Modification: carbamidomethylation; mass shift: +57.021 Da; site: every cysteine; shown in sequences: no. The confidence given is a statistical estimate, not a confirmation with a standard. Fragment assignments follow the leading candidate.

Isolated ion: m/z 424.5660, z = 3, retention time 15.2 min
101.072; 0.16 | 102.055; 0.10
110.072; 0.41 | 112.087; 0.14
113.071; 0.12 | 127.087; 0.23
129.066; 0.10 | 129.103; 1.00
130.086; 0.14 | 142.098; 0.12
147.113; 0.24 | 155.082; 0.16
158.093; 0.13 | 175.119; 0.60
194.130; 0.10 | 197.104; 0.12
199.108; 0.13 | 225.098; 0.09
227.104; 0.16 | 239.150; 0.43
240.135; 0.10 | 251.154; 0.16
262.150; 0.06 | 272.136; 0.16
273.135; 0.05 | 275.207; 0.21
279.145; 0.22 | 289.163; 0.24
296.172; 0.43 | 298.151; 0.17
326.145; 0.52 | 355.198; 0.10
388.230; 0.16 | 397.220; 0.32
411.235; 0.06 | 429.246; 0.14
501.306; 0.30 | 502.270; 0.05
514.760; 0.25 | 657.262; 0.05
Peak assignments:
y1 175.12
y2 289.16
y3 388.23
y4 502.27
b4 429.25
y1-NH3 158.09
y2-NH3 272.14
b4-H2O 411.24
imm Q 101.07
imm R-NH3 112.09
ID: KAQTLNNNVNR (confidence 99%)
Modified residues: none | Elemental formula: C51H90N20O18 | Matched intensity: 22% | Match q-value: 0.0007 | Protein: Laminin subunit alpha-3 (LAMA3, Q16787) | Location: 1915-1925 | Taxon: Homo sapiens | Neutral mass: 1270.676 Da | Stretches of unproven order: K1-T4, L5-N7

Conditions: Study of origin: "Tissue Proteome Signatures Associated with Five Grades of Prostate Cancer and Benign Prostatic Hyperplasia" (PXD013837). Sample source (organism): Homo sapiens. The sample: material: prostate tissue; clinical group: benign prostatic hyperplasia. Protease: trypsin. The peptide ions were fragmented by HCD; the mass spectrometer was Q Exactive.